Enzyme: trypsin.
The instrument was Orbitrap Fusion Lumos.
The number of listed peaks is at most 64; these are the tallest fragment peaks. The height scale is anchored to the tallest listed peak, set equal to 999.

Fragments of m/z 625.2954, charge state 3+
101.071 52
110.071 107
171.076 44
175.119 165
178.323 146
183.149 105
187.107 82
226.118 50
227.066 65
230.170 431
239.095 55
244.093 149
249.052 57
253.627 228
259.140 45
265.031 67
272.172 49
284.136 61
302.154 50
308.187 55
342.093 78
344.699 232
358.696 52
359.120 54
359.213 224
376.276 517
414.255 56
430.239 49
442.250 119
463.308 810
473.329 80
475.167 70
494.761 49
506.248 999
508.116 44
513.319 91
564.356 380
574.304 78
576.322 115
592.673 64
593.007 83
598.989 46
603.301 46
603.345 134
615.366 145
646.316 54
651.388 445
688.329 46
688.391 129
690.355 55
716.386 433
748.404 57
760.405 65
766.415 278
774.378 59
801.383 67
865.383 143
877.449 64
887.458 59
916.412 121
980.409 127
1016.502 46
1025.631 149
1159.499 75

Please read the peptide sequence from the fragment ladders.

With m/z 625.2954 and charge 3+, the precursor has a neutral mass of 1872.864 Da.

y series | from C-terminus | start H2O + H+ (19.018):
y1 376.276: +357.258 = K(+229.16)
y2 463.308: +87.032 = S
y3 564.356: +101.048 = T
y4 651.388: +87.032 = S
y5 766.415: +115.027 = D
Delta mass, final y ion to intact peptide (MH+): 1107.46 = an unassigned stretch

b-ion series, N-terminus onward, starting at 1.007 (a proton):
b1 359.213: +358.206 = E with the terminal +229.16
b2 506.248: +147.035 = M(+15.99)
b3 603.301: +97.053 = P
b4 716.386: +113.085 = L/I
b5 865.383: +148.997 = C(+45.99)
b6 980.409: +115.026 = D

b 980.409 plus y 766.415 differs from the neutral mass plus two protons by 128.05 = Q

The assignment is [TMT6plex]-EM[Oxidation]PLC[Methylthio]DQDSTSK[TMT6plex], and calculation gives its mass as 1872.867 Da. These steps cannot tell L from I.

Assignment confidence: 0.99
Assignments:
376.276  y1
463.308  y2
564.356  y3
651.388  y4
766.415  y5
359.213  b1
506.248  b2
603.301  b3
716.386  b4
865.383  b5
980.409  b6
748.404  y5-H2O
877.449  y6-NH3
442.250  b2-CH4SO
801.383  b5-CH4SO
916.412  b6-CH4SO
1159.499  b8-CH4SO
688.391  a4
244.093  DQ internal
265.031  C[Methylthio]D internal
359.120  DQD internal
475.167  PLC[Methylthio]D internal
508.116  C[Methylthio]DQD internal
101.071  immonium Q
230.170  tag ion